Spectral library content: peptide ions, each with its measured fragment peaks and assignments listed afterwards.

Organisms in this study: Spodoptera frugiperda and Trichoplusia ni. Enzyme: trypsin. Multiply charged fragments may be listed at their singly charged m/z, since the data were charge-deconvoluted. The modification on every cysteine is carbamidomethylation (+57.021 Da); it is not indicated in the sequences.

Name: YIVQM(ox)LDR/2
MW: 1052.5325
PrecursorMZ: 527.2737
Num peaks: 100
110.072 7
112.087 3 imm(R-NH3)
115.087 2
116.071 2
117.102 2
119.049 3
120.081 8
129.102 34
130.086 5
131.118 2
136.076 100 imm(Y)
141.102 3
142.123 2
147.113 6
157.108 2 y1-H2O
157.134 2
158.092 6 y1-NH3
169.097 5
169.134 8
171.076 2
173.129 3
174.054 2
175.119 51 y1
180.102 42
183.149 3
185.071 2
185.165 4
187.144 7
195.075 2
196.144 2
197.128 8
199.071 2
201.123 3
204.138 2
207.079 2
211.107 2
213.159 2
215.139 4
217.082 3
219.080 2
228.134 6
235.075 2
244.098 2
245.077 3
246.156 3
249.160 78 a2
261.129 10
273.119 3 y2-NH3
277.155 20 b2
282.181 3
284.164 2
288.203 3
290.146 5 y2
303.177 14
311.171 2
348.158 2
359.240 17
372.224 2
403.231 5 y3
427.204 7
459.249 2
469.241 2
474.267 4
486.266 10 b4-H2O
510.293 2
531.290 2
542.232 4
550.264 8 y4
575.315 11
596.317 3
597.301 9
614.325 20 y5-CH4SO
643.313 2
644.379 4
644.384 2
660.312 7 y5-H2O
661.298 4 y5-NH3
678.324 7 y5
678.355 2
679.345 3
706.355 5
707.371 2
713.394 70 y6-CH4SO
742.355 3
752.367 12
775.376 11
777.391 13 y6
778.410 6
793.385 41
803.368 3
812.462 18
826.478 7 y7-CH4SO
849.399 2
876.423 13
890.480 2 y7
904.416 2
923.407 2
925.531 4
940.422 4
989.508 4
Chance of being right: 99%